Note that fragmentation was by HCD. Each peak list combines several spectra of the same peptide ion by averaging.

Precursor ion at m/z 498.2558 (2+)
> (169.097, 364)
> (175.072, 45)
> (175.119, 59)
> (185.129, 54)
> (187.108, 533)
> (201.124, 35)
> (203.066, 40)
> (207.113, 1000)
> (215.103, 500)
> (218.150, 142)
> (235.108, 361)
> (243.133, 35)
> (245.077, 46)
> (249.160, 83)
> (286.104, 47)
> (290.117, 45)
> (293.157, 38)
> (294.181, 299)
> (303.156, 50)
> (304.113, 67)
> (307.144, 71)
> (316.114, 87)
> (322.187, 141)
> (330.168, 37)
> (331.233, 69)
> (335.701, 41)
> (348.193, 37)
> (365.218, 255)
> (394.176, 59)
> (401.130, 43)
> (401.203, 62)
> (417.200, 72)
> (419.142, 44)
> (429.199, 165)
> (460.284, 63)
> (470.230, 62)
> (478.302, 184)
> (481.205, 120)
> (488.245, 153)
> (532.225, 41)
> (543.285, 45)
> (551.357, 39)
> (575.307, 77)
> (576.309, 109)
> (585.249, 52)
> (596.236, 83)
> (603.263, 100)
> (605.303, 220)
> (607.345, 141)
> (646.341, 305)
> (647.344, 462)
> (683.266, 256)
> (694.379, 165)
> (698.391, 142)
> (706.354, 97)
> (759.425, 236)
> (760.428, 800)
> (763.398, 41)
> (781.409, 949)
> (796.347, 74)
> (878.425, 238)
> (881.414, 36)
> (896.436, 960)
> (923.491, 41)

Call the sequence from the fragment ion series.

The precursor appears at m/z 498.2558 with charge 2+; its neutral mass is 994.497 Da.

The y series goes from the C-terminus, and its starting value is water plus a proton (19.018):
y2 294.181: +275.163 = tentatively F + K, order unknown
y3 365.218: +71.037 = A
y4 478.302: +113.084 = L/I
y5 607.345: +129.043 = E
y6 694.379: +87.034 = S
y7 781.409: +87.030 = S
y8 896.436: +115.027 = D
Spacing between the final y ion and MH+: 99.07 = V

These steps get as far as VDSSELA<275.163>, leaving the gaps open. Read L as L or I.

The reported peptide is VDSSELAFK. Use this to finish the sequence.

275.163 = FK (calculated 275.163)
Whole peptide: calculated 994.497 Da, measured 994.497.

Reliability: very high, 99%
What each peak is: 187.108 [a2] | 215.103 [b2] | 286.104 [internal SSE-H2O] | 294.181 [y2] | 304.113 [internal SSE] | 330.168 [internal SEL] | 348.193 [y3-NH3] | 365.218 [y3] | 401.203 [internal SELA] | 417.200 [internal SSEL] | 419.142 [internal DSSE] | 478.302 [y4] | 607.345 [y5] | 694.379 [y6] | 763.398 [y7-H2O] | 781.409 [y7] | 878.425 [y8-H2O] | 896.436 [y8]